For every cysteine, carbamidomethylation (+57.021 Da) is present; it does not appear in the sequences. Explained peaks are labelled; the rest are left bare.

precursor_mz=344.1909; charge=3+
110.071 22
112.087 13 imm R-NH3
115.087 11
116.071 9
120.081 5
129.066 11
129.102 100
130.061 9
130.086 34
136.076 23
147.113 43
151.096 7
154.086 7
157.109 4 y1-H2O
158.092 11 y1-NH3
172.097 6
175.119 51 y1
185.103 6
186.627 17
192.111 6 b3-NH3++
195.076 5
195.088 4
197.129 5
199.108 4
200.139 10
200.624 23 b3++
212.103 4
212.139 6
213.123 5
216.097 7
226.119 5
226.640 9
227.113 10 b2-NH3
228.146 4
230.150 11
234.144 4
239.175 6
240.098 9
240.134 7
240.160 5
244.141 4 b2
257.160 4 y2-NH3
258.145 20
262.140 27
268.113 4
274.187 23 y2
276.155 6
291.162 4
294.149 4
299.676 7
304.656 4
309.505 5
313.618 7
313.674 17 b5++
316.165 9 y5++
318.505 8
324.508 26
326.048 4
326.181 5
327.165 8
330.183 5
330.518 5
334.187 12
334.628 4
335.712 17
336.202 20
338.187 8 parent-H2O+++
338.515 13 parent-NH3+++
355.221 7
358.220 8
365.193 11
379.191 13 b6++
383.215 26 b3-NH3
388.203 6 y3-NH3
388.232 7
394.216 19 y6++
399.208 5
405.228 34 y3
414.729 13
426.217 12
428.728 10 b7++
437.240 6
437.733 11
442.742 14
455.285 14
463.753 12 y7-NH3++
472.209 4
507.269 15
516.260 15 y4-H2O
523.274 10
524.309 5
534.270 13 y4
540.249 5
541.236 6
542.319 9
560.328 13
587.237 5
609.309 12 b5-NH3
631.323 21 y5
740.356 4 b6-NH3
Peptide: SRRPQ[+0.9840]MVR
Estimated probability: 99%
Calculated monoisotopic mass: 1029.5502 Da
Share of listed intensity explained: 32%
Bond coverage: 6 of 7
Source protein: Serine-protein kinase ATM (ATM, Q13315)
Residues: 2611-2618
Protein's organism: Homo sapiens
Measured neutral mass: 1029.551 Da

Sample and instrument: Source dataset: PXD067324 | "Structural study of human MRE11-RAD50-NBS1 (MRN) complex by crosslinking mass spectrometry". The sample was obtained from Homo sapiens. Sample details: material: purified recombinant MRN complex with ATM and DNA; strain: Expi293F (expression host); treatment: BS3 crosslinking with 80 bp dsDNA, ATP and ATM; extract: in-gel trypsin digest. The sample was digested using trypsin. MS used: Orbitrap Exploris 480. Where isotope peaks gave a fragment's charge, it was converted to its singly charged m/z.